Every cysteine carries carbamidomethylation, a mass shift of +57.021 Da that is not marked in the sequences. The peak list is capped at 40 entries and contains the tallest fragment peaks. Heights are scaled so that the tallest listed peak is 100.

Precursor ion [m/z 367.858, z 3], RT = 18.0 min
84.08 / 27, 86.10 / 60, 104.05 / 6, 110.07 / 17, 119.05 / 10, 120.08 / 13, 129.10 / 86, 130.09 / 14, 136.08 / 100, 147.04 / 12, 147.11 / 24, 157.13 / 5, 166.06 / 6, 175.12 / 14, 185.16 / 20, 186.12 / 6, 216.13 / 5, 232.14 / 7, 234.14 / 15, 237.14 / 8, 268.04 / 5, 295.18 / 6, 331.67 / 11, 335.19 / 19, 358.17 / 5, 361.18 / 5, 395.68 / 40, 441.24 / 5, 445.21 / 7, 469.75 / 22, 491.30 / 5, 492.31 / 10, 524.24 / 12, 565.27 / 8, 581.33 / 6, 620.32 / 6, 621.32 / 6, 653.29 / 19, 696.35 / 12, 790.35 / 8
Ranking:
  YGGKDFVTSK (prob. 0.99)
Modified residues: none | Molecular formula: C50H76N12O16 | Calculated monoisotopic mass: 1100.5502 Da | Bond coverage: 7 of 9 | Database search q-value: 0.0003 | Order not shown by the fragments: G3-K4, F6-V7
Ions assigned: 147.11 = y1, 234.14 = y2, 335.19 = y3, 581.33 = y5, 696.35 = y6, 441.24 = y8(2+), 469.75 = y9(2+), 129.10 = y1-18, 130.09 = y1-17, 216.13 = y2-18, 358.17 = int. GGKD, 84.08 = Imm-K-17, 120.08 = Imm-F, 136.08 = Imm-Y

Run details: The digesting enzyme was trypsin. These spectra were measured on Q Exactive HF.